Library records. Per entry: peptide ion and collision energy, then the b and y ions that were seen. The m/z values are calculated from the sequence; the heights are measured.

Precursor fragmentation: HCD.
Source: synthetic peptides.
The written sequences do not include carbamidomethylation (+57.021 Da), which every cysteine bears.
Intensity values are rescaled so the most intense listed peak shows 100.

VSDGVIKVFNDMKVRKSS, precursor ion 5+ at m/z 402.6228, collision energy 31
106.050;8 y1
187.108;7 b2
193.082;3 y2
279.165;5 y7+++
288.677;4 y5++
321.177;5 y3
352.724;23 y6++
359.156;14 b4
404.545;2 y10+++
418.245;79 y7++
473.274;1 b9++
475.758;13 y8++
477.278;21 y4
480.266;26 y12+++
517.961;21 y13+++
532.779;36 y9++
550.984;4 y14+++
569.991;57 y15+++
576.346;56 y5
606.314;75 y10++
608.333;35 y16+++
655.848;100 y11++
699.404;4 b7
704.441;38 y6
719.895;84 y12++
776.437;28 y13++
798.472;1 b8
835.482;15 y7
950.509;9 y8
1064.552;9 y9
1211.620;8 y10
1310.688;4 y11

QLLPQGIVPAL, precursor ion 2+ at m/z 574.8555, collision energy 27
132.102;3 y1
203.139;4 y2
242.150;4 b2
300.192;100 y3
355.234;6 b3
399.260;8 y4
637.367;6 b6
750.451;16 b7
794.477;5 y8
849.519;39 b8

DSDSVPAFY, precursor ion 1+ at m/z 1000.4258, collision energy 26
182.081;1 y1
203.066;1 b2
318.093;2 b3
329.150;19 y2
400.187;2 y3
405.125;5 b4
497.239;100 y4
504.194;4 b5
596.308;2 y5
601.246;1 b6
672.284;1 b7
683.340;1 y6
819.352;2 b8

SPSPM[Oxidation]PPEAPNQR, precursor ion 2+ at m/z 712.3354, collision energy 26
175.119;2 y1
185.092;7 b2
272.124;6 b3
369.177;2 b4
406.206;2 y7++
454.733;34 y8++
514.273;10 y4
516.212;25 b5
528.251;6 y9++
576.777;100 y10++
585.310;10 y5
613.265;2 b6
620.293;38 y11++
668.819;6 y12++
714.353;1 y6
811.406;9 y7
839.360;3 b8
908.458;80 y8
910.398;3 b9
1055.494;4 y9
1152.547;9 y10
1239.579;7 y11

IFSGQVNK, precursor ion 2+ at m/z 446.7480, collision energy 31
147.113;25 y1
261.156;33 y2
261.160;33 b2
360.224;7 y3
545.304;13 y5
632.336;100 y6
632.340;100 b6
779.405;49 y7

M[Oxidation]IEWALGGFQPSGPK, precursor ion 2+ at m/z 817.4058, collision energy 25
147.113;2 y1
244.166;2 y2
261.127;22 b2
301.187;2 y3
390.169;28 b3
485.272;19 y5
576.249;10 b4
613.330;4 y6
647.286;18 b5
687.346;2 y13++
760.370;13 b6
817.420;100 y8
874.442;42 y9
987.526;24 y10
1058.563;20 y11
1149.540;2 b10
1244.642;13 y12
1373.685;8 y13

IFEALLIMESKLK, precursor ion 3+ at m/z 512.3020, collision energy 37
147.113;12 y1
260.197;18 y2
261.160;30 b2
368.207;3 y6++
388.292;14 y3
390.202;18 b3
424.749;3 y7++
461.239;46 b4
475.324;42 y4
481.291;2 y8++
537.833;2 y9++
573.352;2 y10++
574.324;22 b5
604.366;42 y5
637.873;1 y11++
687.408;7 b6
735.407;100 y6
848.491;65 y7
961.575;37 y8
1074.659;10 y9
1145.696;10 y10
1274.739;1 y11
1275.702;2 b11

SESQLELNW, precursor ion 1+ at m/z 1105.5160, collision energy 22
217.082;3 b2
304.114;2 b3
319.140;6 y2
432.173;12 b4
432.224;4 y3
545.257;36 b5
561.267;15 y4
674.299;81 b6
787.383;100 b7
802.409;5 y6
889.441;10 y7
901.426;70 b8

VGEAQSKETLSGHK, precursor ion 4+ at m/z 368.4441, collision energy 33
142.589;1 y2++
147.113;19 y1
157.097;17 b2
171.100;1 y3++
214.616;10 y4++
271.158;2 y5++
284.172;31 y2
286.140;9 b3
321.682;1 y6++
341.193;28 y3
357.177;5 b4
395.879;1 y11+++
428.225;100 y4
450.251;7 y8++
465.730;1 b9++
493.767;14 y9++
541.309;24 y5
557.796;4 y10++
572.267;1 b6
593.315;20 y11++
642.357;29 y6
700.362;1 b7
771.400;31 y7
829.405;2 b8
899.495;8 y8
930.453;1 b9
986.527;18 y9

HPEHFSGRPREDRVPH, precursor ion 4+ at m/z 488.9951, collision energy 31
156.077;8 y1
235.119;5 b2
251.114;1 b4++
253.130;2 y2
312.167;1 y5++
324.648;1 b5++
352.198;1 y3
364.162;1 b3
368.164;1 b6++
396.675;1 b7++
401.204;1 b10+++
406.887;1 y10+++
444.218;1 b11+++
454.738;23 y7++
474.725;1 b8++
482.560;1 b12+++
484.920;3 y12+++
501.220;1 b4
503.265;2 y8++
508.299;2 y4
530.606;12 y13+++
534.594;1 b13+++
567.617;1 b14+++
573.620;11 y14+++
599.968;5 b15+++
601.302;3 b10++
605.971;100 y15+++
609.826;1 y10++
623.326;1 y5
653.342;1 y11++
665.824;1 b11++
726.876;2 y12++
752.369;1 y6
792.342;1 b7
795.406;1 y13++
859.927;1 y14++

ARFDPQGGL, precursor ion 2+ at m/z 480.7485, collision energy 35
132.102;51 y1
189.123;24 y2
228.146;5 b2
245.624;2 b4++
246.145;6 y3
294.150;3 b5++
358.180;5 b6++
375.214;2 b3
386.690;5 b7++
415.201;1 b8++
471.256;4 y5
490.241;100 b4
586.283;2 y6
587.294;9 b5
715.352;28 b6
772.374;13 b7
829.395;19 b8

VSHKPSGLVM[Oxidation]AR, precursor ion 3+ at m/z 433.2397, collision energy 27
175.119;5 y1
187.108;22 b2
197.099;5 y3++
246.156;9 y2
246.634;16 y4++
275.161;1 b5++
303.176;4 y5++
318.677;4 b6++
324.167;7 b3
331.686;1 y6++
347.188;5 b7++
393.191;47 y3
403.730;30 b8++
423.729;9 y8++
452.262;7 b4
453.264;10 b9++
487.776;42 y9++
492.260;56 y4
526.781;2 b10++
556.306;44 y10++
562.300;1 b11++
599.822;85 y11++
605.344;8 y5
636.346;1 b6
662.365;10 y6
693.368;5 b7
749.397;7 y7
806.452;11 b8
846.450;100 y8
905.520;1 b9
974.545;7 y9

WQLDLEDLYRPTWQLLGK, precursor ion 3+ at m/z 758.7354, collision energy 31
147.113;16 y1
204.134;59 y2
315.145;60 b2
317.218;39 y3
428.229;6 b3
430.302;15 y4
471.774;3 y8++
543.256;2 b4
549.825;2 y9++
558.361;5 y5
631.356;3 y10++
687.898;22 y11++
744.440;4 y6
745.412;18 y12++
765.883;10 b12++
809.933;20 y13++
866.475;34 y14++
923.989;42 y15++
942.541;11 y8
980.531;100 y16++
1036.036;58 b16++
1044.560;18 y17++
1064.547;2 b17++
1098.642;5 y9
1261.705;6 y10
1374.789;3 y11
1489.816;4 y12
1530.759;9 b12
1618.859;2 y13